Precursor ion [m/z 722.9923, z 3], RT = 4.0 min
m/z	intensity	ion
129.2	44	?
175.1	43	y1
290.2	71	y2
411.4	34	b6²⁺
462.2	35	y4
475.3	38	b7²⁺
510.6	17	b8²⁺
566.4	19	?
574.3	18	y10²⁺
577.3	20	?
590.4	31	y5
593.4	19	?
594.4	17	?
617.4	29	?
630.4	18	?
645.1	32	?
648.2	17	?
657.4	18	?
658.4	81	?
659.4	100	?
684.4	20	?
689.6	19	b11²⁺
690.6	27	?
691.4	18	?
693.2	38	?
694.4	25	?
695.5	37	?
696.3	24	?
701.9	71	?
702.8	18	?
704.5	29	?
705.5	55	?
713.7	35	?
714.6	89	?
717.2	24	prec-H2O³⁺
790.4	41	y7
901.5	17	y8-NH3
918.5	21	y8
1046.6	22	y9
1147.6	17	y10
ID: M[Oxidation]REC[Carbamidomethyl]NNQATQQSLKGDDR
Confidence: firm, 99%
PTMs: oxidation on M1 and carbamidomethylation on C4
Molecular formula: C82H139N31O34S2
Monoisotopic mass: 2165.9542 Da
Precursor error: +0.4 ppm
Matched intensity: 33%
Bonds covered: 10 of 17
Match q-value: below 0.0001
Source protein: Phosphate starvation-inducible protein PsiF (psiF, P0AFM4)
Stretches of unproven order: M1-N6, S12-L13, G15-D16

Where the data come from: The sample was sourced from Escherichia coli. Digest: trypsin. MS instrument: Orbitrap Fusion Lumos | fragmentation: HCD. Fragment masses are of low resolution, good to about 0.5 m/z.